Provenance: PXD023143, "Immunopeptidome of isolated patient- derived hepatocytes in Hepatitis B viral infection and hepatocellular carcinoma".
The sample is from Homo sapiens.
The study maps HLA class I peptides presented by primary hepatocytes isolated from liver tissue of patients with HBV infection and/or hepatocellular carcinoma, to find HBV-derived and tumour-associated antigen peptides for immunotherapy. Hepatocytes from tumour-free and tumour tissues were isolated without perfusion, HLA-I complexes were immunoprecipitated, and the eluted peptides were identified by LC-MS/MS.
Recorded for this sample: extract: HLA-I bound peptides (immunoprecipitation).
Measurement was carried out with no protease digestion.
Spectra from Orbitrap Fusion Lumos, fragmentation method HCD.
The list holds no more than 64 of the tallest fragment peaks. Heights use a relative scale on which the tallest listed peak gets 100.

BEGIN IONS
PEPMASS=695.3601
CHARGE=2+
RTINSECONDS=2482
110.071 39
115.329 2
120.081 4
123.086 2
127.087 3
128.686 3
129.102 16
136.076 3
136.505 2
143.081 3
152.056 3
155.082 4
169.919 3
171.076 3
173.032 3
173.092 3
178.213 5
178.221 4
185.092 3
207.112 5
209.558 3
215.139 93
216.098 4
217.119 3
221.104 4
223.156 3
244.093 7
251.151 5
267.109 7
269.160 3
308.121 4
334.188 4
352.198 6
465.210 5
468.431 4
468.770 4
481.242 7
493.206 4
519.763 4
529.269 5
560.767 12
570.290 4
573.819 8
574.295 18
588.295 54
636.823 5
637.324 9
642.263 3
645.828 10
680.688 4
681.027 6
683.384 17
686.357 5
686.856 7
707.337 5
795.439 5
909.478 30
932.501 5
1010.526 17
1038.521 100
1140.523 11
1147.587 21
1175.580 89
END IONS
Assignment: NELRVAPEEHPV (high)
Monoisotopic mass: 1388.7048 Da | Mass error: +0.6 ppm | Matched intensity: 72% | Bond coverage: 6 of 11 | Neutral mass: 1388.706 Da
Assigned peaks:
y2	215.14
y3	352.20
y4	481.24
y6	707.34
y10++	573.82
b2	244.09
b6	683.38
b8	909.48
b9	1038.52
b9++	519.76
b10	1175.58
b10++	588.30
b11++	636.82
y3-H2O	334.19
a2	216.10
a9	1010.53
a10	1147.59
prec-H2O++	686.36
internal EH	267.11
internal PEEH	493.21
immonium H	110.07
prec-H2O++ isotope	686.86